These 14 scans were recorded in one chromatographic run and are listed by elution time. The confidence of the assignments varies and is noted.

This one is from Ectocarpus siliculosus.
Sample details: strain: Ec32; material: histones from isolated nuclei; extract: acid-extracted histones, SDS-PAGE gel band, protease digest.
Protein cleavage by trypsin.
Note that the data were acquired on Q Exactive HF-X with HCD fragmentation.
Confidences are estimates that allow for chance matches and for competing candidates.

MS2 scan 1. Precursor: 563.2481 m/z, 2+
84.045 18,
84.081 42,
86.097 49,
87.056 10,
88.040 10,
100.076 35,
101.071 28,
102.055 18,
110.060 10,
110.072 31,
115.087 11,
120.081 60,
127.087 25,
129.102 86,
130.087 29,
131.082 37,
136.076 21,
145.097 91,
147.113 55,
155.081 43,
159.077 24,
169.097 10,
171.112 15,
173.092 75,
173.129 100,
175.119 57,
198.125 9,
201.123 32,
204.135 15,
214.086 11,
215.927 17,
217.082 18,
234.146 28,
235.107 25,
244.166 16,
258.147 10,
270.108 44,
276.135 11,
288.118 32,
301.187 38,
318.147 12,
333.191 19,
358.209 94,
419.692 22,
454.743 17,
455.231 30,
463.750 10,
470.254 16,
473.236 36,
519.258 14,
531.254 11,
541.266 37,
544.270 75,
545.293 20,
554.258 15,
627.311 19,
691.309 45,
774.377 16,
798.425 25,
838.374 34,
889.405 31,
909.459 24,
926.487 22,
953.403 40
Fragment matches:
* 147.113 = y1
* 204.135 = y2
* 301.187 = y3
* 358.209 = y4
* 473.236 = y5
* 544.270 = y6
* 691.309 = y7
* 838.374 = y8
* 419.692 = y8++
* 953.403 = y9
* 173.092 = b2
* 288.118 = b3
* 129.102 = y1-H2O
* 130.087 = y1-NH3
* 627.311 = y7-CH4SO
* 774.377 = y8-CH4SO
* 889.405 = y9-CH4SO
* 155.081 = b2-H2O
* 270.108 = b3-H2O
* 145.097 = a2
* 217.082 = internal TD
* 84.081 = Imm-K-NH3
* 88.040 = Imm-D
* 120.081 = Imm-F
Hits:
* ATDFM[Oxidation]AN[Deamidated]GPGK: 99%
Theoretical neutral mass: 1124.4808 Da
Precursor mass error: +0.7 ppm
Species: Ectocarpus siliculosus

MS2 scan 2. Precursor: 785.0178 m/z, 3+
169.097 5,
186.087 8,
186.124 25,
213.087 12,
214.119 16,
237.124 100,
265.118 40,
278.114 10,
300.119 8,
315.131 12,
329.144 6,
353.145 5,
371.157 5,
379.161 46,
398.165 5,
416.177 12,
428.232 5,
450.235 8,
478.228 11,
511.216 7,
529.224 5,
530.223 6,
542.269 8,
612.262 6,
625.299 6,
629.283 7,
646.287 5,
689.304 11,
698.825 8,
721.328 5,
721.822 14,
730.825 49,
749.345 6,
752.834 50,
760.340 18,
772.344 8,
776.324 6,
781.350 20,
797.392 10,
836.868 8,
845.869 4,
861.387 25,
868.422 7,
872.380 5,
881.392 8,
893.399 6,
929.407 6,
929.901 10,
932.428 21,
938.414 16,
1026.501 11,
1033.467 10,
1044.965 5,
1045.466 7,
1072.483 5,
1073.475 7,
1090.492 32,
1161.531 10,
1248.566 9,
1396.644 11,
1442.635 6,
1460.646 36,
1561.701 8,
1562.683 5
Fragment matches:
* 542.269 = y5
* 689.304 = y6
* 760.340 = y7
* 861.387 = y8
* 932.428 = y9
* 1033.467 = y10
* 1090.492 = y11
* 1161.531 = y12
* 1248.566 = y13
* 1460.646 = y15
* 730.825 = y15++
* 1561.701 = y16
* 781.350 = y16++
* 845.869 = y17++
* 881.392 = y18++
* 938.414 = y19++
* 1044.965 = y21++
* 265.118 = b2
* 379.161 = b3
* 478.228 = b4
* 893.399 = b8
* 797.392 = y8-CH4SO
* 868.422 = y9-CH4SO
* 1026.501 = y11-CH4SO
* 1072.483 = y11-H2O
* 1073.475 = y11-NH3
* 1396.644 = y15-CH4SO
* 1442.635 = y15-H2O
* 698.825 = y15-CH4SO++
* 721.822 = y15-H2O++
* 749.345 = y16-CH4SO++
* 772.344 = y16-H2O++
* 836.868 = y17-H2O++
* 872.380 = y18-H2O++
* 929.407 = y19-H2O++
* 929.901 = y19-NH3++
* 646.287 = b6-NH3
* 237.124 = a2
* 450.235 = a4
* 186.087 = internal NA
* 186.124 = internal NV-CO
* 213.087 = internal PD
* 214.119 = internal NV
* 278.114 = internal YN
* 300.119 = internal PDS
* 315.131 = internal NAQ[Deamidated]
* 371.157 = internal PDSA
* 416.177 = internal NAQ[Deamidated]T
* 529.224 = internal PDSAGT
* 1045.466 = y21++ isotope
Hits:
* TYNVNAQ[Deamidated]TPDSAGTATAM[Oxidation]NSGHK: 90%
* TYNVN[Deamidated]AQTPDSAGTATAM[Oxidation]NSGHK: 5%
Same sequence; the site is what is uncertain.
Theoretical neutral mass: 2352.0288 Da
Precursor mass error: +1.2 ppm
Species: Ectocarpus siliculosus

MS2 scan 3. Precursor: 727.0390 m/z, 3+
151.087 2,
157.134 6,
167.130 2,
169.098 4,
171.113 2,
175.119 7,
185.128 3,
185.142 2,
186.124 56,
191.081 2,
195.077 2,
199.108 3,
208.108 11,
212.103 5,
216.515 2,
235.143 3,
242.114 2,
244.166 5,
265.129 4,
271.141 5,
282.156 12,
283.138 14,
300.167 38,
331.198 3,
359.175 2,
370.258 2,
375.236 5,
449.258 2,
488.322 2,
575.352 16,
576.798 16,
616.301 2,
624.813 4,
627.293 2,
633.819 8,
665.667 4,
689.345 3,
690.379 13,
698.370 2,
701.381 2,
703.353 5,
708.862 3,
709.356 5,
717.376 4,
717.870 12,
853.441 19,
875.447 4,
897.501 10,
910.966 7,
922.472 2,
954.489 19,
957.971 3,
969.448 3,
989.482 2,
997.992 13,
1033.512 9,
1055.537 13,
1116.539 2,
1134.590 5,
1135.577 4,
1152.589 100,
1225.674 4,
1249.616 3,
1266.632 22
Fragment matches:
* 244.166 = y2
* 331.198 = y3
* 701.381 = y6
* 897.501 = y8
* 449.258 = y8++
* 1225.674 = y11
* 875.447 = y15++
* 910.966 = y16++
* 997.992 = y17++
* 665.667 = y17+++
* 1033.512 = y18++
* 689.345 = y18+++
* 185.128 = b2
* 359.175 = b3
* 989.482 = y17-NH3++
* 157.134 = a2
Hits:
* IAC[Propionamide]ANC[Carbamidomethyl]HLAEKPVQIESPK: 40%
* anything else: 60%

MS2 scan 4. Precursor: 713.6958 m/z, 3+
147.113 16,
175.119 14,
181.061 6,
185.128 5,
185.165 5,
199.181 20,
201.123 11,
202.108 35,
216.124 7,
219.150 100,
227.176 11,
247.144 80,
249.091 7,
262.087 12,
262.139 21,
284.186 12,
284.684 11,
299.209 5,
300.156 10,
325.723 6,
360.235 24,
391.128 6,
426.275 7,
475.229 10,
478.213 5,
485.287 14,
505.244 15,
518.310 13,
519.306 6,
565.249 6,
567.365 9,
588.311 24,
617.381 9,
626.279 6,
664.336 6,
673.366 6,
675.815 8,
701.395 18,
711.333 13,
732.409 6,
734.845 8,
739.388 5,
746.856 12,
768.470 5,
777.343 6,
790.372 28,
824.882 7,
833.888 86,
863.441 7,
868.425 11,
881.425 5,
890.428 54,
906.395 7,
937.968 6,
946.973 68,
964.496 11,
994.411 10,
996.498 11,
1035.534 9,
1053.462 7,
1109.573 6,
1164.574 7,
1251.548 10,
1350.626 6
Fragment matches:
* 147.113 = y1
* 262.139 = y2
* 478.213 = y4
* 565.249 = y5
* 994.411 = y8
* 1251.548 = y10
* 626.279 = y10++
* 1350.626 = y11
* 675.815 = y11++
* 711.333 = y12++
* 746.856 = y13++
* 790.372 = y14++
* 833.888 = y15++
* 890.428 = y16++
* 946.973 = y17++
* 996.498 = y18++
* 247.144 = b2
* 824.882 = y15-H2O++
* 881.425 = y16-H2O++
* 937.968 = y17-H2O++
* 219.150 = a2
* 199.181 = internal LL-CO
* 201.123 = internal LS
* 227.176 = internal LL
Hits:
* FVLLSSAAVTRPNW[Dioxidation]SSEDK: 85%
* anything else: 15%
Theoretical neutral mass: 2138.0644 Da
Precursor mass error: +0.5 ppm
Species: Ectocarpus siliculosus

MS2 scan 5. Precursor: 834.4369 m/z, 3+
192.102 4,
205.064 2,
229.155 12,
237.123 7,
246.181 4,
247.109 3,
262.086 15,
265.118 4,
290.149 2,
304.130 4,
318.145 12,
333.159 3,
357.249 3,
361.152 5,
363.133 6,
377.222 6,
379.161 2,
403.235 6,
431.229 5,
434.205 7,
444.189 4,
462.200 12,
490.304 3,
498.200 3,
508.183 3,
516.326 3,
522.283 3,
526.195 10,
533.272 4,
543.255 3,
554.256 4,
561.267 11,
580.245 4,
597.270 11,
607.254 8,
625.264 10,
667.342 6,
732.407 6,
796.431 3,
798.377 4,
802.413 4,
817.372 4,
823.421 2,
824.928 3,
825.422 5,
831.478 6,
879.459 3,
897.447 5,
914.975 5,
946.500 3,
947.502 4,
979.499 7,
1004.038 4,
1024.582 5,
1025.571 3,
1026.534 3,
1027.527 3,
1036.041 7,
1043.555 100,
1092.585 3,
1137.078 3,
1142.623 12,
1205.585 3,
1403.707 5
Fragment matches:
* 229.155 = y2
* 357.249 = y3
* 1024.582 = y9
* 879.459 = y15++
* 914.975 = y16++
* 979.499 = y17++
* 1036.041 = y18++
* 1092.585 = y19++
* 318.145 = b3
* 431.229 = b4
* 1137.078 = b20++
* 947.502 = y17-CH4SO++
* 1004.038 = y18-CH4SO++
* 1027.527 = y18-NH3++
* 290.149 = a3
* 403.235 = a4
Hits:
* GPYLLEALDTM[Oxidation]KEPTRPTDKPL: 90%
Theoretical neutral mass: 2500.2883 Da
Precursor mass error: +0.2 ppm
Species: Ectocarpus siliculosus
Cleavage: one end was not made by the enzyme

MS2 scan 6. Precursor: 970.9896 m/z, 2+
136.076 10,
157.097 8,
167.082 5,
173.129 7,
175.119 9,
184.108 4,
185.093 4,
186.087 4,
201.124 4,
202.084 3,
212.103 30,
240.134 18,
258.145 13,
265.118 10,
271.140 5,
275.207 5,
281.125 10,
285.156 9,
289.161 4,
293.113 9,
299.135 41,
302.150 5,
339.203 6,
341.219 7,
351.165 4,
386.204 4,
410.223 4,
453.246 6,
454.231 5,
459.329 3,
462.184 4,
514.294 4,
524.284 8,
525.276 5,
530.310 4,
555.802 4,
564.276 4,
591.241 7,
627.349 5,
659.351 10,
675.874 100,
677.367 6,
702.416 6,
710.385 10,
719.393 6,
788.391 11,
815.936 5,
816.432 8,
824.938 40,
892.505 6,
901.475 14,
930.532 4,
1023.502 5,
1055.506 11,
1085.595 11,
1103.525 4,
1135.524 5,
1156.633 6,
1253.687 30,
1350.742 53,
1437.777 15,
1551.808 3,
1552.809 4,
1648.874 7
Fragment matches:
* 175.119 = y1
* 289.161 = y2
* 530.310 = y4
* 659.351 = y5
* 788.391 = y6
* 901.475 = y7
* 1085.595 = y9
* 1156.633 = y10
* 1253.687 = y11
* 627.349 = y11++
* 1350.742 = y12
* 675.874 = y12++
* 1437.777 = y13
* 719.393 = y13++
* 1551.808 = y14
* 1648.874 = y15
* 824.938 = y15++
* 293.113 = b2
* 591.241 = b5
* 710.385 = y13-H2O++
* 815.936 = y15-H2O++
* 816.432 = y15-NH3++
* 265.118 = a2
* 157.097 = internal SP-CO
* 167.082 = internal SP-H2O
* 184.108 = internal PN-CO
* 185.093 = internal SP
* 202.084 = internal NS
* 212.103 = internal PN
* 281.125 = internal PNS-H2O
* 299.135 = internal PNS
* 564.276 = internal PNSPPA
* 136.076 = Imm-Y
* 1552.809 = y14 isotope
Hits:
* YEPNSPPALALEQ[Deamidated]QINR: 85%
* YEPNSPPALALEQQ[Deamidated]INR: 10%
Same sequence; the site is what is uncertain.
Theoretical neutral mass: 1939.9640 Da
Precursor mass error: +0.4 ppm
Species: Ectocarpus siliculosus

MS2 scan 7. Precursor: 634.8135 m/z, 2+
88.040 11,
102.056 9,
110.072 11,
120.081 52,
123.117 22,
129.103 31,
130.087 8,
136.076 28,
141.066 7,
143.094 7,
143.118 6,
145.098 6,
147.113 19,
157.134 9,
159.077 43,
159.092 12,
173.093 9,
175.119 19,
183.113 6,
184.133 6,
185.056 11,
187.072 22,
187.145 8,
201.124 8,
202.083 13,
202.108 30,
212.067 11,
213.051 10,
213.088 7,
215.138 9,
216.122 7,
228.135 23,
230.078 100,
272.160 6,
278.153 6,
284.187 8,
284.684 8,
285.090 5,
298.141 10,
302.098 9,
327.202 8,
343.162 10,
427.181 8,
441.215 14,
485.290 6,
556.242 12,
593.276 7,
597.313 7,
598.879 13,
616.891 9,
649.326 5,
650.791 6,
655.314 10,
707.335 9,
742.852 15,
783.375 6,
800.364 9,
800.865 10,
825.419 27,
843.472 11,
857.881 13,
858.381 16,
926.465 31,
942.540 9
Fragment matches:
* 147.113 = y1
* 278.153 = y2
* 441.215 = y3
* 556.242 = y4
* 655.314 = y5
* 825.419 = y7
* 926.465 = y8
* 230.078 = b2
* 343.162 = b3
* 129.103 = y1-H2O
* 130.087 = y1-NH3
* 212.067 = b2-H2O
* 213.051 = b2-NH3
* 427.181 = b4-NH3
* 202.083 = a2
* 272.160 = internal ITG
* 88.040 = Imm-D
* 136.076 = Imm-Y
Hits:
* NN[Deamidated]ITGLVDYMK: 55%
* N[Deamidated]NITGLVDYMK: 40%
Same sequence; the site is what is uncertain.
Species: Ectocarpus siliculosus

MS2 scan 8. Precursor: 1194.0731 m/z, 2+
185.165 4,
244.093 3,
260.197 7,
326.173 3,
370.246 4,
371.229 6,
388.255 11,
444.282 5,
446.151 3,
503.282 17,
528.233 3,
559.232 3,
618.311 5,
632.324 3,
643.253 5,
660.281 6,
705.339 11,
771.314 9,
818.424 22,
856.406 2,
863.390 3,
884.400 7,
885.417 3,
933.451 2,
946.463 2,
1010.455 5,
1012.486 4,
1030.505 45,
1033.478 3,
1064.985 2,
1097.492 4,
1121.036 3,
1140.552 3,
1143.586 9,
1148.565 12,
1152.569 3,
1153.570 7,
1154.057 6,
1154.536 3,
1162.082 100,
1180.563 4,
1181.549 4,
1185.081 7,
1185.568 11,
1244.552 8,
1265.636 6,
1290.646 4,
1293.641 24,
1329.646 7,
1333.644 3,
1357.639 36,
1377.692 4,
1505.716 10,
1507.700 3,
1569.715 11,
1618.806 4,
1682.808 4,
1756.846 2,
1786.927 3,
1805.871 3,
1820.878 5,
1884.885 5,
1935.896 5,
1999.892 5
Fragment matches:
* 260.197 = y2
* 388.255 = y3
* 503.282 = y4
* 618.311 = y5
* 705.339 = y6
* 818.424 = y7
* 933.451 = y8
* 1030.505 = y9
* 1143.586 = y10
* 1290.646 = y11
* 1377.692 = y12
* 632.324 = b5
* 863.390 = b7
* 1010.455 = b8
* 1097.492 = b9
* 1244.552 = b10
* 1357.639 = b11
* 1569.715 = b13
* 1682.808 = b14
* 885.417 = b15++
* 1884.885 = b16
* 1999.892 = b17
* 1121.036 = b19++
* 370.246 = y3-H2O
* 371.229 = y3-NH3
* 1012.486 = y9-H2O
* 1180.563 = b10-CH4SO
* 1293.641 = b11-CH4SO
* 1505.716 = b13-CH4SO
* 1618.806 = b14-CH4SO
* 1935.896 = b17-CH4SO
* 1329.646 = a11
* 1185.081 = prec-H2O++
* 1185.568 = prec-NH3++
* 244.093 = internal DQ
* 326.173 = internal LPD
* 446.151 = internal SDDQ
* 528.233 = internal PDLSD
* 643.253 = internal PDLSDD
Hits:
* M[Oxidation]RVTQGC[Propionamide]FSFLPDLSDDQIK: 70%
* anything else: 30%

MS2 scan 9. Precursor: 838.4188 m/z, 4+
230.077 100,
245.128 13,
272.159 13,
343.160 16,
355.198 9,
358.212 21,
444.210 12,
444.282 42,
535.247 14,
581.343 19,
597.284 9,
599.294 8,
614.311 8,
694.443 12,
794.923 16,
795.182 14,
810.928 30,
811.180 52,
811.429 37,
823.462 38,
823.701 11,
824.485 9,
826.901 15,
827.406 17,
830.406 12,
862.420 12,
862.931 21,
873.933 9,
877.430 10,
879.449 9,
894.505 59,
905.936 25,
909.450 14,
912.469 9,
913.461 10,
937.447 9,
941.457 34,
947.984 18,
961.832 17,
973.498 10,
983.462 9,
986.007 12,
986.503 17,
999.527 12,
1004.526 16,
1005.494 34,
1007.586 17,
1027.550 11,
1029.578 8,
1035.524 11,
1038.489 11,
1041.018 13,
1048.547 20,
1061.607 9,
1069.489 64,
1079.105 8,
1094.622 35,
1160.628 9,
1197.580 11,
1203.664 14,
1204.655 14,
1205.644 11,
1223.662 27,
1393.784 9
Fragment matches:
* 444.282 = y4
* 581.343 = y5
* 823.462 = y7
* 894.505 = y8
* 1007.586 = y9
* 1094.622 = y10
* 1223.662 = y11
* 1393.784 = y13
* 986.007 = y18++
* 230.077 = b2
* 343.160 = b3
* 444.210 = b4
* 614.311 = b6
* 1205.644 = y11-H2O
* 597.284 = b6-NH3
* 272.159 = internal ITG
* 986.503 = y18++ isotope
Hits:
* NN[Deamidated]ITGLVDYM[Oxidation]KNPTTYDGLESIAEIHPSIK: 60%
* N[Deamidated]NITGLVDYM[Oxidation]KNPTTYDGLESIAEIHPSIK: 30%
Same sequence; the site is what is uncertain.
Species: Ectocarpus siliculosus

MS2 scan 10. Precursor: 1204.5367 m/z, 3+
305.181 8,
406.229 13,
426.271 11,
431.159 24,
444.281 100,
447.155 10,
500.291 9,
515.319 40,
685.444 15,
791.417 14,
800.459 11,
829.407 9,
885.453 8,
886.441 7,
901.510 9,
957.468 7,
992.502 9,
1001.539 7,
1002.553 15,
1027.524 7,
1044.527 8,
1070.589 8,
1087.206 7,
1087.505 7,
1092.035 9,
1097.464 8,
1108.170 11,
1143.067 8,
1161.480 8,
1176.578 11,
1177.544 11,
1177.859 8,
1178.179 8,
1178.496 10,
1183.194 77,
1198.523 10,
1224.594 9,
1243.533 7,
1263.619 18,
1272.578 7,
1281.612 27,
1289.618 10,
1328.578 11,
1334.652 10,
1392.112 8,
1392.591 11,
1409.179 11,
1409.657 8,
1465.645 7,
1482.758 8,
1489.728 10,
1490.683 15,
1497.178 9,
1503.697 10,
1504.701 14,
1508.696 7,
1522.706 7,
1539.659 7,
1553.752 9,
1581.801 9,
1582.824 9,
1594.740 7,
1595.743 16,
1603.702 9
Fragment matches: none made
Hits: unknown

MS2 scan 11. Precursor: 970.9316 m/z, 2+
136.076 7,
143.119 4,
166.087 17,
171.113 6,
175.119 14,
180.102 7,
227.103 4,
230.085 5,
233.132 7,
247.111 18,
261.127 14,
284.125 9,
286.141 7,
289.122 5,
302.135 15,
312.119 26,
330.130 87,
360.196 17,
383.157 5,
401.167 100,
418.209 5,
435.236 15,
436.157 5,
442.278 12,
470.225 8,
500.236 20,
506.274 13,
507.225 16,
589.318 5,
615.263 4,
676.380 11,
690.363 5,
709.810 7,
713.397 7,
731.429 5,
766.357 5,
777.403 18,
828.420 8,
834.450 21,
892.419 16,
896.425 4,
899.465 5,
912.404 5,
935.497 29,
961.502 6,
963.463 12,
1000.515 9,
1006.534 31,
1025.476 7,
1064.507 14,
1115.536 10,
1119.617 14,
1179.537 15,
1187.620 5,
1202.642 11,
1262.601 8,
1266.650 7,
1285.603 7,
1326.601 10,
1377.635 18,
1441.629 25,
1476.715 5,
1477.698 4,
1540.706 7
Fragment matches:
* 175.119 = y1
* 442.278 = y4
* 589.318 = y5
* 690.363 = y6
* 892.419 = y8
* 963.463 = y9
* 1064.507 = y10
* 1179.537 = y11
* 1326.601 = y12
* 1441.629 = y13
* 1540.706 = y14
* 330.130 = b3
* 401.167 = b4
* 500.236 = b5
* 615.263 = b6
* 713.397 = y7-CH4SO
* 828.420 = y8-CH4SO
* 899.465 = y9-CH4SO
* 1115.536 = y11-CH4SO
* 1262.601 = y12-CH4SO
* 1377.635 = y13-CH4SO
* 312.119 = b3-H2O
* 383.157 = b4-H2O
* 302.135 = a3
* 143.119 = internal VA-CO
* 171.113 = internal VA
* 286.141 = internal AVD
Hits:
* [Formyl]-DSVAVDFDTADSTM[Oxidation]GPLR: 85%
* anything else: 15%
Theoretical neutral mass: 1939.8469 Da
Precursor mass error: +0.9 ppm
Species: Ectocarpus siliculosus

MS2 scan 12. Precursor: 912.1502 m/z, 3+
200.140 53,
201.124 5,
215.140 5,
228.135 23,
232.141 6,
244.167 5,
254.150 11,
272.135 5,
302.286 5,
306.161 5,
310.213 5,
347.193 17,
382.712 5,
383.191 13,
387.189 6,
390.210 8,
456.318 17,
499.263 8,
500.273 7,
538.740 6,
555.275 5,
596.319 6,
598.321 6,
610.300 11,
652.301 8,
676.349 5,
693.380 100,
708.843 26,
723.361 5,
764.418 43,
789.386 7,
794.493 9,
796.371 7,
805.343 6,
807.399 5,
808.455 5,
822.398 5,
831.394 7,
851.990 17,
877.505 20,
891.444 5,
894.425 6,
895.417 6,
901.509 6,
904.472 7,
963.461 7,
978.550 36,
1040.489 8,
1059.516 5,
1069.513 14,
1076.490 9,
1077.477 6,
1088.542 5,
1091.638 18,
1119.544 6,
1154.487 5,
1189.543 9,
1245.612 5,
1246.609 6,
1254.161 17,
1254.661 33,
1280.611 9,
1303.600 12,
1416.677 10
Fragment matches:
* 232.141 = y2
* 693.380 = y7
* 347.193 = y7++
* 764.418 = y8
* 382.712 = y8++
* 877.505 = y9
* 978.550 = y10
* 1091.638 = y11
* 851.990 = y16++
* 1254.161 = y24++
* 228.135 = b2
* 1303.600 = b12
* 652.301 = b12++
* 1416.677 = b13
* 708.843 = b13++
* 676.349 = y7-NH3
* 200.140 = a2
* 215.140 = internal LT
* 254.150 = internal PGV
* 272.135 = internal DR
* 383.191 = internal PGVE
* 387.189 = internal GVET
* 499.263 = internal DRLN
* 555.275 = internal PGVETA
* 1254.661 = y24++ isotope
Hits:
* NLPGVETAC[Trioxidation]VDRLNLLTLAPGGHIGR: 35%
* anything else: 65%

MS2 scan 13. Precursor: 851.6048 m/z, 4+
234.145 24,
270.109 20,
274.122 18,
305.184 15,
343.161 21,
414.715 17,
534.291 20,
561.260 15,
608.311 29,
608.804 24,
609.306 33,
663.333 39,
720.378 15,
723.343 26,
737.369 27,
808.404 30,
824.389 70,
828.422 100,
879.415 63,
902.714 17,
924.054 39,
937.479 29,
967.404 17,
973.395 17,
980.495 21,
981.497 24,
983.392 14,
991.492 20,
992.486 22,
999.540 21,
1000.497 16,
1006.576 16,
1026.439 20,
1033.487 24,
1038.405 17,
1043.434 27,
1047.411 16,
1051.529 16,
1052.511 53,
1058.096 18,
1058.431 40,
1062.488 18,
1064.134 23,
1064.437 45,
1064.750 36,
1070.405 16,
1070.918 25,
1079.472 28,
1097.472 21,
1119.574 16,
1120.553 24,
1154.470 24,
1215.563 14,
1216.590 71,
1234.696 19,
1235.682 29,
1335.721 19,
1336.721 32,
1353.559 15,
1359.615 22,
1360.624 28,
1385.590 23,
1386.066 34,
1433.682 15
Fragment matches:
* 234.145 = y2
* 305.184 = y3
* 534.291 = y5
* 663.333 = y6
* 879.415 = y8
* 1026.439 = y9
* 1097.472 = y10
* 1070.405 = y20++
* 1385.590 = y26++
* 343.161 = b3
* 1033.487 = y10-CH4SO
* 1079.472 = y10-H2O
* 1360.624 = b14-H2O
Hits:
* NVEGSFPGDFTLGGNPFGSSWDAM[Oxidation]SEETQASK with a calcium ion in place of two protons (+37.947 Da) (unlocalised): 40%
* anything else: 60%

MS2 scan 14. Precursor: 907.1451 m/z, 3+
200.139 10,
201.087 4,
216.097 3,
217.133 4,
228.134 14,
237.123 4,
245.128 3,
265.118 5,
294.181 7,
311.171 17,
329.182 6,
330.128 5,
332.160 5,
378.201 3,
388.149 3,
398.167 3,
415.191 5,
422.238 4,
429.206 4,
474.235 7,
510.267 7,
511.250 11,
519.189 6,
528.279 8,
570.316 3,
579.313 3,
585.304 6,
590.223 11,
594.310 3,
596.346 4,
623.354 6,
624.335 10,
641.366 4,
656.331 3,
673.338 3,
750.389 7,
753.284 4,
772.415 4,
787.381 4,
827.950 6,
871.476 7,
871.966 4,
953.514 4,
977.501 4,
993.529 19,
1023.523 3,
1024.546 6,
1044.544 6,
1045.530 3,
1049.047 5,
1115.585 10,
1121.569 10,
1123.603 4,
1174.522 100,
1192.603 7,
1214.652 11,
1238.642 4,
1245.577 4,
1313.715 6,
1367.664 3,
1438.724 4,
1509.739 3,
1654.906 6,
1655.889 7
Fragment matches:
* 294.181 = y2
* 1044.544 = y9
* 1115.585 = y10
* 1214.652 = y11
* 1313.715 = y12
* 1654.906 = y15
* 827.950 = y15++
* 871.476 = y16++
* 993.529 = y18++
* 228.134 = b2
* 329.182 = b3
* 1121.569 = b20++
* 1049.047 = y19-H2O++
* 311.171 = b3-H2O
* 474.235 = b4-H2O
* 200.139 = a2
* 332.160 = internal PFS
* 378.201 = internal LTY
* 673.338 = internal PFSPML
Hits:
* NLTYLQ[Deamidated]PFSPMLVVAHTNDVALFK: 80%
* NLTYLQPFSPMLVVAHTNDVALFK via the M+1 peak: 10%
Deamidation and a 13C precursor both add about 1 Da.
Species: Ectocarpus siliculosus